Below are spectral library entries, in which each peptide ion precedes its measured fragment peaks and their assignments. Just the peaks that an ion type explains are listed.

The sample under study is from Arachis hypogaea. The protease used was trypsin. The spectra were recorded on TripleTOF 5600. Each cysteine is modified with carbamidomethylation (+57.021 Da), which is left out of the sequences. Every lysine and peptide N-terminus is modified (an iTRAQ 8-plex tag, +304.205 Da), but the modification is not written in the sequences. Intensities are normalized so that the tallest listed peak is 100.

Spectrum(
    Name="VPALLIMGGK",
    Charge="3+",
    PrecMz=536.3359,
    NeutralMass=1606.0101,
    peakList=[
    (305.213, 26, "whole tag"),
    (404.276, 100, "b1"),
    (451.313, 31, "y1"),
    (565.364, 40, "y3"),
    (572.380, 26, "b3"),
    (685.460, 34, "b4"),
    (798.544, 20, "b5")
]
)
Reliability: 99%

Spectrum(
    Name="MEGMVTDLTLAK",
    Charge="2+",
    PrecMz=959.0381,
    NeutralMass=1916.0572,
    peakList=[
    (305.212, 24, "whole tag"),
    (436.245, 23, "b1"),
    (451.315, 100, "y1"),
    (522.351, 18, "y2"),
    (565.298, 26, "b2"),
    (622.318, 23, "b3"),
    (753.345, 19, "b4"),
    (1068.496, 43, "b7"),
    (1181.589, 21, "b8")
]
)
Reliability: 99%

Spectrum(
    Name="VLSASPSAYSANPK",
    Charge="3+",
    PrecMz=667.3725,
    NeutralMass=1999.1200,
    peakList=[
    (136.077, 42, "imm(Y)"),
    (305.212, 19, "whole tag"),
    (404.279, 38, "b1"),
    (451.311, 28, "y1"),
    (517.359, 19, "b2"),
    (548.364, 100, "y2"),
    (586.387, 10, "b3-H2O"),
    (604.397, 14, "b3"),
    (675.426, 22, "b4"),
    (733.447, 12, "y4"),
    (744.445, 12, "b5-H2O"),
    (762.461, 66, "b5"),
    (999.562, 13, "b8-H2O"),
    (1017.591, 27, "b8")
]
)
Reliability: 99%

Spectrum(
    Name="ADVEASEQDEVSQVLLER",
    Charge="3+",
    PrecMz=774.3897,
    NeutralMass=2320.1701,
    peakList=[
    (102.056, 20, "imm(E)"),
    (175.118, 51, "y1"),
    (315.167, 26, "internal-VSQ"),
    (376.248, 39, "b1"),
    (417.245, 27, "y3"),
    (491.270, 100, "b2"),
    (530.323, 43, "y4"),
    (590.336, 49, "b3"),
    (719.379, 45, "b4"),
    (790.427, 43, "b5"),
    (844.495, 43, "y7"),
    (943.575, 23, "y8")
]
)
Reliability: 99%